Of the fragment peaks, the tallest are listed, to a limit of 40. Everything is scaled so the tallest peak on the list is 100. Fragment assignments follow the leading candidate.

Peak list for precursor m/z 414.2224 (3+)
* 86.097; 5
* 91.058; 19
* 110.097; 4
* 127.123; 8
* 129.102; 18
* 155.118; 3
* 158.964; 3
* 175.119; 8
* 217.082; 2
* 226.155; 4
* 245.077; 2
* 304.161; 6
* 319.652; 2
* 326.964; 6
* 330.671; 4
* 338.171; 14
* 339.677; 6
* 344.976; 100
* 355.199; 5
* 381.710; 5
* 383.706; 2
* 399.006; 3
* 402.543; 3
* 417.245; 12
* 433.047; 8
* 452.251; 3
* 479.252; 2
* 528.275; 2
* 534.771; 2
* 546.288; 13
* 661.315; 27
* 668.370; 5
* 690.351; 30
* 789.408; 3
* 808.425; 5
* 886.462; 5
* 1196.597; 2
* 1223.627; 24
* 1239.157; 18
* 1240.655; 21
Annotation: y_1 +R at 175.12, y_2 +E at 304.16, y_3 +I at 417.25, y_4 +E at 546.29, y_5 +D at 661.32, y_6 +K at 789.41, y_7 +P at 886.46, y_8^2 +A at 479.25, b_1 +[Delta:H(2)C(2)]-K at 155.12, b_3 +EA at 355.20, b_4 +P at 452.25, y_4-18 at 528.28, y_9-18^2 at 534.77, b_3-17 at 338.17, b_6-17^2 at 339.68, a_1 at 127.12, precursor at 1240.66, immonium L/I at 86.10
Match: [Delta:H(2)C(2)]-KEAPKDEIER
Posterior probability: 0.85
Modifications: an acetaldehyde adduct on the N-terminus; Taxon: Candidatus Nitrosocaldus; Precursor neutral mass: 1239.645 Da

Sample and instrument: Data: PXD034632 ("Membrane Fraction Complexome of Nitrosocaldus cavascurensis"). The sample is from Candidatus Nitrosocaldus cavascurensis. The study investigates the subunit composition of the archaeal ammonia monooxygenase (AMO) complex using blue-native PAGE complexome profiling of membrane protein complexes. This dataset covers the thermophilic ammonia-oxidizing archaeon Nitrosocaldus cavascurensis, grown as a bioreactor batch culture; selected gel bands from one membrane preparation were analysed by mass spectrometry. Experimental condition: material: cell membrane fraction; medium: freshwater medium with 1 mM ammonium chloride and 1 mM pyruvate; setting: bioreactor batch culture at 68 °C, pH 7.0; extract: n-dodecyl-beta-D-maltoside solubilized membrane proteins, blue-native PAGE gel bands. Proteolytic enzyme: trypsin. MS instrument: Q Exactive HF. These are deconvoluted peaks, so an ion of higher charge, the precursor included, can appear at its 1+ m/z.